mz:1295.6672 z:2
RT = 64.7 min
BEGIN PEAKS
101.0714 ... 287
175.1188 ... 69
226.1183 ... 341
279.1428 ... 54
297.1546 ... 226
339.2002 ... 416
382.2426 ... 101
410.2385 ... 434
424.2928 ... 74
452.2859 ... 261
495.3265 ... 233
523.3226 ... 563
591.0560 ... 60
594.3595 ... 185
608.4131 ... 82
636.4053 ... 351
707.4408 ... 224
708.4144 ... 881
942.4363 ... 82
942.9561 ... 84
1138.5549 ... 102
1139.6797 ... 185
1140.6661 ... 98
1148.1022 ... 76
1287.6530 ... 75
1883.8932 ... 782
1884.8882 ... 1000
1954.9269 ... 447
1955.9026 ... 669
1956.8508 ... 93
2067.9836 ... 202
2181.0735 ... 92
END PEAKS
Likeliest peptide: APQLLIAPFKEEDEWDSPHIVR
Assignment confidence: 90%
Modifications: none | Formula: C119H180N30O35 | Backbone bonds with an ion: 8 of 21 | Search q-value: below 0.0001 | Organism: Homo sapiens | Precursor neutral mass: 2589.320 Da | Order not fixed by the main ion series: A1-Q3, P8-D13, E14-D16, S17-V21
Ions assigned: 175.12 (y1); 708.41 (y6); 1138.55 (y9); 1883.89 (y15); 942.44 (y15^2+); 1954.93 (y16); 2067.98 (y17); 2181.07 (y18); 297.15 (b3); 410.24 (b4); 523.32 (b5); 636.41 (b6); 707.44 (b7); 279.14 (b3-18); 382.24 (a4); 495.33 (a5); 608.41 (a6); 226.12 (internal PQ); 339.20 (internal PQL); 452.29 (internal PQLL); 101.07 (imm. Q); 1884.89 (y15 isotope)

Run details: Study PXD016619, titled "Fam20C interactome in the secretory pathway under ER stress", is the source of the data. This one is from Homo sapiens. Sample conditions: strain: HepG2; material: cells; genotype: FLAG-tagged Fam20C overexpression; extract: anti-FLAG immunoprecipitation, in-gel digest. enzyme=trypsin. Note that the data were acquired on Q Exactive with HCD fragmentation.